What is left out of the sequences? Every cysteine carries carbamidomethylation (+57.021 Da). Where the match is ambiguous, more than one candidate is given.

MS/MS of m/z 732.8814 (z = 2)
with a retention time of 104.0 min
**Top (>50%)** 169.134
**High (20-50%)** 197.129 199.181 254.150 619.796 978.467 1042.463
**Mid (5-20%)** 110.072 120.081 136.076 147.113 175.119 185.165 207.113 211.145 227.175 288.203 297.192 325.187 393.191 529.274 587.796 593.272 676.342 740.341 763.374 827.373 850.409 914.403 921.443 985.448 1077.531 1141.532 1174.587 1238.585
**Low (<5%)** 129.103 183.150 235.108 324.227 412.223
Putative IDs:
- ILPVGASSFAEAM(ox)R: 0.99
Modified residues: oxidation on M13 | Elemental formula: C64H105N17O20S | Calculated mass: 1463.7443 Da | Error: +2.7 ppm | Species: Caenorhabditis elegans | Observed mass: 1463.748 Da | Termini: one end was not made by the enzyme
Explained peaks:
imm. F: 120.08
y1+: 175.12
a2+: 199.18
b2+: 227.18
internal PVG: 254.15
b3+: 324.23
internal PVGA: 325.19
y3+: 393.19
internal PVGAS: 412.22
y5-CH4SO+: 529.27
y12-CH4SO++: 587.80
y5+: 593.27
y12++: 619.80
y13++: 676.34
y6+: 740.34
y7-CH4SO+: 763.37
y7+: 827.37
y8-CH4SO+: 850.41
y8+: 914.40
y9-CH4SO+: 921.44
y10-CH4SO+: 978.47
y9+: 985.45
y10+: 1042.46
y11-CH4SO+: 1077.53
y11+: 1141.53
y12-CH4SO+: 1174.59
y12+: 1238.59

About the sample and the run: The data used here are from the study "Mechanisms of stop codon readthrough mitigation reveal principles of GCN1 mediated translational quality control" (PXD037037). Organisms in this study: Caenorhabditis elegans and Homo sapiens. The peptides result from digestion with trypsin. Note that the data were acquired on Q Exactive HF with HCD fragmentation.